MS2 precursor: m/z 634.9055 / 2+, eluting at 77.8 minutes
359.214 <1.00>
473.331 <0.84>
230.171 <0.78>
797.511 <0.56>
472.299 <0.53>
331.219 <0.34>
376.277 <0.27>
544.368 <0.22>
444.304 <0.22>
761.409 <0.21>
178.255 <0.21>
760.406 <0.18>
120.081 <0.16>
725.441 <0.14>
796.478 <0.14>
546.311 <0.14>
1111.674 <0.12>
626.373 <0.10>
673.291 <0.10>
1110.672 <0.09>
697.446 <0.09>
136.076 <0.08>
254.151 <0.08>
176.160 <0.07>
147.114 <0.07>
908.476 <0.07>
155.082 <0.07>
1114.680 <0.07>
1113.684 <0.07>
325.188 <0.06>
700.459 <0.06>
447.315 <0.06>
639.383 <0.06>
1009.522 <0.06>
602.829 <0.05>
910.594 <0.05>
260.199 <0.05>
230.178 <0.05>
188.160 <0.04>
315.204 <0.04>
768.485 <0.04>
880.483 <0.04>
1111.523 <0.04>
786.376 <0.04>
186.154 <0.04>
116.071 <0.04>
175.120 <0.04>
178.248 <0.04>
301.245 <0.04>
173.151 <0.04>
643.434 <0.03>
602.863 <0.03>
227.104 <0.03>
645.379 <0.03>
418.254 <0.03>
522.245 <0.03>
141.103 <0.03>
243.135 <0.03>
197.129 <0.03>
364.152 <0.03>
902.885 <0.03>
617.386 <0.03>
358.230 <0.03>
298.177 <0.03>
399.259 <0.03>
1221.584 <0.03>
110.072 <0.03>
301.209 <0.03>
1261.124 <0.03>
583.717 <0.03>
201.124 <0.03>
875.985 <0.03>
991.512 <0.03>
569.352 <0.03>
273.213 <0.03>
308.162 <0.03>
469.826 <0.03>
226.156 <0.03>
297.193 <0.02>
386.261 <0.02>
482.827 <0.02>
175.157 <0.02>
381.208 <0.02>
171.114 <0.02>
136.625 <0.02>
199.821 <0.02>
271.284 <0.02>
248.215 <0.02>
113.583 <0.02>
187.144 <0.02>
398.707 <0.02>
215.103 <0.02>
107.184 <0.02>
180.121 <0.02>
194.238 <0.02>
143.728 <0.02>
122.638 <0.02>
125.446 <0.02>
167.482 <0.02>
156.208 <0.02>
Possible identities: {"[TMT6plex]-EIPGVAPK[TMT6plex]": "99%"}
Matched intensity: 62% | Bonds covered: 7 of 7 | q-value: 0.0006 | Neutral mass: 1267.796 Da
Explained peaks:
155.08,int. PG
171.11,int. VA
230.17,intact tag
254.15,int. PGV
325.19,int. PGVA
331.22,a(1)
359.21,b(1)
376.28,y(1)
399.26,y(6)^2
444.30,a(2)
472.30,b(2)
473.33,y(2)
544.37,y(3)
569.35,b(3)
626.37,b(4)
643.43,y(4)
697.45,a(5)
700.46,y(5)
725.44,b(5)
768.49,a(6)
796.48,b(6)
797.51,y(6)
910.59,y(7)

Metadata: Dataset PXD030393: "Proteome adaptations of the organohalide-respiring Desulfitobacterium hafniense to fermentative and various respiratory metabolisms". The analysed material came from Desulfitobacterium hafniense DCB-2. Sample details: strain: DCB-2; material: cells; extract: OFF-Gel peptide fraction; fraction: 06. Peptides were produced with trypsin as the protease. MS instrument: Orbitrap Fusion Lumos | fragmentation: HCD.